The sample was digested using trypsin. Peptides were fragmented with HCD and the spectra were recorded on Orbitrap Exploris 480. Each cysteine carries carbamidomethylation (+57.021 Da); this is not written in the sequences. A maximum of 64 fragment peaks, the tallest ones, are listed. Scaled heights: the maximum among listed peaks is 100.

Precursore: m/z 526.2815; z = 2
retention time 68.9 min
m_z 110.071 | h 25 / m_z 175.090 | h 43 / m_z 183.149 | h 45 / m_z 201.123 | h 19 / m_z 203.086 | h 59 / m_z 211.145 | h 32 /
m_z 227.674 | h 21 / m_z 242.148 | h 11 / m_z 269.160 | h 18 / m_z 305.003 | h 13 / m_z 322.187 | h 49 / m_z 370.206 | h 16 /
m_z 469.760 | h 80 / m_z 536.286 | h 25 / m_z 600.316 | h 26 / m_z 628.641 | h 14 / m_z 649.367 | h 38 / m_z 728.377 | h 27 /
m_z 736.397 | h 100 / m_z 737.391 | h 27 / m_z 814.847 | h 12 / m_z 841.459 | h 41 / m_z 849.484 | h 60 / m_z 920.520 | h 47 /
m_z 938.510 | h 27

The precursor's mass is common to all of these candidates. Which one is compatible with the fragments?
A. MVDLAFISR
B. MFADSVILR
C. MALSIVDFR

C, which is MALSIVDFR.

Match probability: 99%
Explained peaks: y2 (322.187) | y4 (536.286) | y5 (649.367) | y6 (736.397) | y7 (849.484) | y8 (920.520) | b2 (203.086) | a2 (175.090) | int. LS (201.123)